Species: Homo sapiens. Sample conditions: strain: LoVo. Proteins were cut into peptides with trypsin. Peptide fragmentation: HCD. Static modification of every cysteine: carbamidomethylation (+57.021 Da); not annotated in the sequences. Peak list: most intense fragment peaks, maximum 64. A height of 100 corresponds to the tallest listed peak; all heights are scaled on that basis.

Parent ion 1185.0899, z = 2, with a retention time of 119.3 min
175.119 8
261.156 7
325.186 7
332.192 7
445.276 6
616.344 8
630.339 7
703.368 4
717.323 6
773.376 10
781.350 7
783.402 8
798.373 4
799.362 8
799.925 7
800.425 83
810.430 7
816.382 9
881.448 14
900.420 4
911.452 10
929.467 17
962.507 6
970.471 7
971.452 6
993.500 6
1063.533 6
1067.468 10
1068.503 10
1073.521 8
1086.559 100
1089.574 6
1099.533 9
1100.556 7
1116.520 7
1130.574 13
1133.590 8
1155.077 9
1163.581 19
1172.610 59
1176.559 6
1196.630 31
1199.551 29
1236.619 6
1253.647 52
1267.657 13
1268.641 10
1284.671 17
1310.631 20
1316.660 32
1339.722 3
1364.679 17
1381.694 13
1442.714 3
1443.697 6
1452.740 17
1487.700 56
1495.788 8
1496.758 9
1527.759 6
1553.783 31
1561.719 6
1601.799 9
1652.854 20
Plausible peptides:
1) [+43.0058]-SQGDASKVTAQGPGLEPSGNIANK	95%
Modified residues: carbamylation on the N-terminus
Molecular formula: C97H161N31O38
Calculated mass: 2368.1619 Da
Precursor mass error: +1.4 ppm
Intensity explained: 40%
Backbone bonds with an ion: 13 of 23
From protein: Filamin-A (FLNA, P21333)
Residues: 377-400
Protein's organism: Homo sapiens
Order taken from the database: S1-K7, P13-L15, G19-N20, N23-K24
Annotation: y2 (261.156), y3 (332.192), y4 (445.276), y6 (616.344), y7 (703.368), y8 (800.425), y9 (929.467), y12 (1196.630), y13 (1253.647), y14 (1381.694), y15 (1452.740), y16 (1553.783), y17 (1652.854), b7 (717.323), b8 (816.382), b11 (1116.520), y8-NH3 (783.402), y9-H2O (911.452), y13-NH3 (1236.619), y14-NH3 (1364.679), b8-H2O (798.373), b8-NH3 (799.362), b10-NH3 (971.452), prec-NH3++ (1176.559), int(GPGL) (325.186)